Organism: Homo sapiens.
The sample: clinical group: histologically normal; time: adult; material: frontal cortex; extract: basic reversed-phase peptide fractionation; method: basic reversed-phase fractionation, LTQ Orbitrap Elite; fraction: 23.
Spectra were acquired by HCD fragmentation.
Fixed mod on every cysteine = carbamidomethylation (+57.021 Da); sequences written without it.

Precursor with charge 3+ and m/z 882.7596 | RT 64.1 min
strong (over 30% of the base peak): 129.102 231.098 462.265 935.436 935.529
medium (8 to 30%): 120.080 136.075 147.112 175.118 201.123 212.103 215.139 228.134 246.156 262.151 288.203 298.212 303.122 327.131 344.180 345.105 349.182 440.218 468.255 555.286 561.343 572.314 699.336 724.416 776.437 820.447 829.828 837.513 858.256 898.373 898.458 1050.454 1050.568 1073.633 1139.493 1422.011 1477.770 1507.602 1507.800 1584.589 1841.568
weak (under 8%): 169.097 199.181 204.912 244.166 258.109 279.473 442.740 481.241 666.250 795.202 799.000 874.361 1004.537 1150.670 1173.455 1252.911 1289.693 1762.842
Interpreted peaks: 175.118 [y1], 262.151 [y2], 349.182 [y3], 462.265 [y4], 561.343 [y5], 468.255 [y8(2+)], 572.314 [b5], 820.447 [y7-H2O], 555.286 [b5-NH3], 327.131 [int NPD], 345.105 [int GGDD], 136.075 [imm(Y)]
Best hit: KTDLNPDNLQGGDDLDPNYVLSSR
Confidence: highly likely, 90%
Also possible: none found
Formula: C111H176N32O43
Mass error: +0.0 ppm
Taxon: Homo sapiens
Neutral mass: 2645.257 Da